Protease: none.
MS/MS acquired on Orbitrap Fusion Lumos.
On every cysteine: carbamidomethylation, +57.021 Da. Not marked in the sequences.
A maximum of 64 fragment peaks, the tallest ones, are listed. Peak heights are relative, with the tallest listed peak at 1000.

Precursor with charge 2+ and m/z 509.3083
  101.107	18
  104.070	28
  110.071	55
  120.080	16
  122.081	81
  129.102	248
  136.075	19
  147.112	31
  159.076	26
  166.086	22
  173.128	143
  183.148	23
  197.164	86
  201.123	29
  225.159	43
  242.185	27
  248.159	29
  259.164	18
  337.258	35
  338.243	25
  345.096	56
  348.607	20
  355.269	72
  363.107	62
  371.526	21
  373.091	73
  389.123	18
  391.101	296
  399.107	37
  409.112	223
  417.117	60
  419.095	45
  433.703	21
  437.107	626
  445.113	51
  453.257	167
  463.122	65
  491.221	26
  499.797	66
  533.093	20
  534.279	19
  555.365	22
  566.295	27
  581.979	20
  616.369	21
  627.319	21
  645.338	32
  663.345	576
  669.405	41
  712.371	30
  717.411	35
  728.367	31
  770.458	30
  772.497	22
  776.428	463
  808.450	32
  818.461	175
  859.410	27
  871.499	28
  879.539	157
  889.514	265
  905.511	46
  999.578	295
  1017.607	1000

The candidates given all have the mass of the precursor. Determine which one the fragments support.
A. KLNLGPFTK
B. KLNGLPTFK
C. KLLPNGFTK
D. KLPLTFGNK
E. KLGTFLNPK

C fits best. Matched b and y ions: 7 for A, 5 for B, 10 for C, 6 for D and 5 for E.

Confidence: 99%
What each peak is:
m/z 101.11: a1
m/z 120.08: imm. F
m/z 129.10: y1-H2O
m/z 147.11: y1
m/z 225.16: b2-NH3
m/z 242.19: b2
m/z 248.16: y2
m/z 337.26: b3-H2O
m/z 338.24: b3-NH3
m/z 355.27: b3
m/z 566.30: y5
m/z 645.34: y6-H2O
m/z 663.35: y6
m/z 770.46: b7
m/z 776.43: y7
m/z 871.50: b8
m/z 889.51: y8
m/z 1017.61: prec